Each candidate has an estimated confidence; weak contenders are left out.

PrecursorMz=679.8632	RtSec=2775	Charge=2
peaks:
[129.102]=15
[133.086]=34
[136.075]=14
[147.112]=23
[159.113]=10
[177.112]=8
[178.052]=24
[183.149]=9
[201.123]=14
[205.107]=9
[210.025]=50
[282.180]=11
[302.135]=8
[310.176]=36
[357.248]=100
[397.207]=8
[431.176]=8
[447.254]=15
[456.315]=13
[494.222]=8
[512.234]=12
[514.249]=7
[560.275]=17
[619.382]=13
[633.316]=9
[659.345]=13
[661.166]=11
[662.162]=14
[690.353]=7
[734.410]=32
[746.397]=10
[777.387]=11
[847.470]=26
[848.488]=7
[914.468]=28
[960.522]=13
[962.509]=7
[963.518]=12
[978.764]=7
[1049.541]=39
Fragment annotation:
147.112,y1
357.248,y3
456.315,y4
619.382,y5
734.410,y6
962.509,y8
1049.541,y9
310.176,b3
397.207,b4
512.234,b5
129.102,y1-18
494.222,b5-18
282.180,a3
302.135,internal-VSD
431.176,internal-SDID
136.075,immonium Y
ID: [Gln->pyro-Glu]-QVVSDIDYVPLK
Certainty: 0.99
Modifications: cyclisation to pyroglutamate on the N-terminus; Theoretical neutral mass: 1357.7129 Da; Bond coverage: 8 of 11; Observed mass: 1357.712 Da; Order not shown by the fragments: Q1-V3, P10-L11

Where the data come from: Affinity-purification mass spectrometry was used to map physical interactions between 26 SARS-CoV-2 proteins, used as baits, and human host proteins in cultured human cells, to find druggable host factors. The peptides come from proteins digested with trypsin. Tandem mass spectra were obtained on Q Exactive Plus.